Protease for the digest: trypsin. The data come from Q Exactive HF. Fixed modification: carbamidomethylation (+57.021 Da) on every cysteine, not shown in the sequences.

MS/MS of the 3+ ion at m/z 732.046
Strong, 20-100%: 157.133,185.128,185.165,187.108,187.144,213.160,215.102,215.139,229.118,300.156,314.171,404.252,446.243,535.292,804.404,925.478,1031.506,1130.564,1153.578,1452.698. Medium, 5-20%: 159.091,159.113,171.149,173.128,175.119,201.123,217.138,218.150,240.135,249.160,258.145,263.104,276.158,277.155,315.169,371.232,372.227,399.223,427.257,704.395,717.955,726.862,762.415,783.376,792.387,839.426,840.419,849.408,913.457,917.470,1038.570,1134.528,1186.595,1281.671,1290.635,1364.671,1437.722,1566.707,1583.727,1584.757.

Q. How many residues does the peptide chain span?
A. It has 19 residues.

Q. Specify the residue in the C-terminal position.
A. It is lysine (K).

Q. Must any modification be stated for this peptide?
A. No, none.

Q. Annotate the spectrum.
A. y2 (276.16) | y3 (404.25) | y4 (535.29) | y6 (762.42) | y7 (925.48) | y8 (1038.57) | y9 (1153.58) | y10 (1281.67) | y12 (1452.70) | y12^2+ (726.86) | y13 (1583.73) | y13^2+ (792.39) | b2 (185.13) | b3 (300.16) | b4 (399.22) | y2-H2O (258.15) | y13-NH3 (1566.71) | y13-H2O^2+ (783.38) | y14-NH3^2+ (840.42) | a2 (157.13) | internal VI-CO (185.17) | internal DV-CO (187.11) | internal ID-CO (201.12) | internal VI (213.16) | internal DV (215.10) | internal ID (229.12) | internal LY-CO (249.16) | internal LY (277.16) | internal DVV (314.17) | internal IDVV (427.26)

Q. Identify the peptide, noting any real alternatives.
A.
#1 AIDVVIMGNQDLYNIMKEK, 99%

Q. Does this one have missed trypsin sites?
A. 1, after K17.

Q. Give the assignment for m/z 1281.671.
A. The signal at m/z 1281.671 is annotated y10: the last 10 residues (QDLYNIMKEK), charge 1+.

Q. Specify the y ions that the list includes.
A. y2, y3, y4, y6, y7, y8, y9, y10, y12 and y13.

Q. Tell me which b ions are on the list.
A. b2, b3 and b4.